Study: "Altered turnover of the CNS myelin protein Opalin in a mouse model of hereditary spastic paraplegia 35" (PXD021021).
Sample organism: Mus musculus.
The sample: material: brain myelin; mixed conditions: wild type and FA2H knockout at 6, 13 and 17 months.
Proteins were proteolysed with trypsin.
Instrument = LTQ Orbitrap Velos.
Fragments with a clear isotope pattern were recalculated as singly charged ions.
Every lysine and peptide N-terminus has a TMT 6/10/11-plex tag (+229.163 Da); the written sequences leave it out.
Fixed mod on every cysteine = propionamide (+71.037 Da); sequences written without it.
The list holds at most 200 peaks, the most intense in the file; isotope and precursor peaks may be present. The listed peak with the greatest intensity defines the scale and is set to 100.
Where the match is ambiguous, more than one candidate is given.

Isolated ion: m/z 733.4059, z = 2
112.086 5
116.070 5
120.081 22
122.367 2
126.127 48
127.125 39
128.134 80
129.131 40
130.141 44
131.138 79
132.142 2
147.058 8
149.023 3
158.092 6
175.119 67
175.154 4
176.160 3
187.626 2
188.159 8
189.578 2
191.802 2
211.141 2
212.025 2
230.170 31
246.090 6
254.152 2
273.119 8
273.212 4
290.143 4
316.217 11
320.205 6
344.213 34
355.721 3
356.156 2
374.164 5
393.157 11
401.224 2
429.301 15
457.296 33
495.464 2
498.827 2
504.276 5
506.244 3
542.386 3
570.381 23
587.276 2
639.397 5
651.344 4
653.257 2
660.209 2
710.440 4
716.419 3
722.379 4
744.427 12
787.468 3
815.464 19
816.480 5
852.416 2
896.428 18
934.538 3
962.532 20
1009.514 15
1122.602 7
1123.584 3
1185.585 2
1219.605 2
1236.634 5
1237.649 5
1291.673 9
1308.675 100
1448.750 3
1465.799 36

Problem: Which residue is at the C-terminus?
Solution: Arginine, i.e. R.

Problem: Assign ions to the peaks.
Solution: 175.119 y1; 290.143 y2; 504.276 y4; 651.344 y5; 722.379 y6; 896.428 y7; 1009.514 y8; 1122.602 y9; 344.213 b1; 457.296 b2; 570.381 b3; 744.427 b4; 815.464 b5; 962.532 b6; 158.092 y1-17; 273.119 y2-17; 374.164 y3-17; 316.217 a1; 429.301 a2; 542.386 a3; 787.468 a5; 934.538 a6; 1465.799 prec; 246.090 int. CA; 393.157 int. CAF; 401.224 int. LIC; 506.244 int. ICAF; 112.086 imm R-17; 120.081 imm F; 230.170 tag ion; 126.127 reporter; 127.125 reporter; 128.134 reporter; 129.131 reporter; 130.141 reporter; 131.138 reporter; 132.142 reporter 13C

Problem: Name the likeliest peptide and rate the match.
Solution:
#1 NLICAFLTDR: firm